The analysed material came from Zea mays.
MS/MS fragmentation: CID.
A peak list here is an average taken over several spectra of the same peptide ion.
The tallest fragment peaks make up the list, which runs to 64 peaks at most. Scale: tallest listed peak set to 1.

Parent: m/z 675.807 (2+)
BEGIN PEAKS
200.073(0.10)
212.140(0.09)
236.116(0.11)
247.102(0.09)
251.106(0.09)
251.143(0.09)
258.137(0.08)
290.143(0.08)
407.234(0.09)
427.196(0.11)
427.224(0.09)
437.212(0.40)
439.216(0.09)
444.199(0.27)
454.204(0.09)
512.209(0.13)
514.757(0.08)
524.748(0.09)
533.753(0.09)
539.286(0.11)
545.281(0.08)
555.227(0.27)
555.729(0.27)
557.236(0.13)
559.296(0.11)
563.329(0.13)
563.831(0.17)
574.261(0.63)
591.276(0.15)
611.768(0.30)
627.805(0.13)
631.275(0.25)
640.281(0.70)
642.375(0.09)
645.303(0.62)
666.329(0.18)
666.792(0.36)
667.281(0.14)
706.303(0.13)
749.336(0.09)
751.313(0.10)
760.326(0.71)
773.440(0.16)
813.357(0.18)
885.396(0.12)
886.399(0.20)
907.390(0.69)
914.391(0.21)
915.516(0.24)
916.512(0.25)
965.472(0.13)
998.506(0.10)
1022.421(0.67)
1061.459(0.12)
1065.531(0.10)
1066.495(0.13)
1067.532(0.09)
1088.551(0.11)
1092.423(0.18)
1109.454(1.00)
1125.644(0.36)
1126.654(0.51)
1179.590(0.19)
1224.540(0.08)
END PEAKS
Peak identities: y(9) at 1109.454, y(6) at 760.326, y(11)^2+ at 640.281, y(7) at 907.390, y(8) at 1022.421, y(4) at 574.261, y(5) at 645.303, y(3) at 437.212, precursor-H2O^2+ at 666.792, y(10)^2+ at 611.768, y(9)^2+ 13C at 555.729, b(5) at 444.199, y(9)^2+ at 555.227, y(11)-H2O^2+ at 631.275, b(9) at 914.391, a(9) at 886.399, y(9)-NH3 at 1092.423, b(6) at 591.276, precursor-NH3^2+ at 667.281, b(7) at 706.303, y(4)-NH3 at 557.236, b(10) at 1061.459, y(7)^2+ at 454.204, y(2) at 290.143
Leading candidate: AGLSDFDAHFDR
Estimated confidence: 99%
PTMs: none
Chemical formula: C59H83N17O20
Theoretical neutral mass: 1349.6000 Da
Cleavages seen: 10 of 11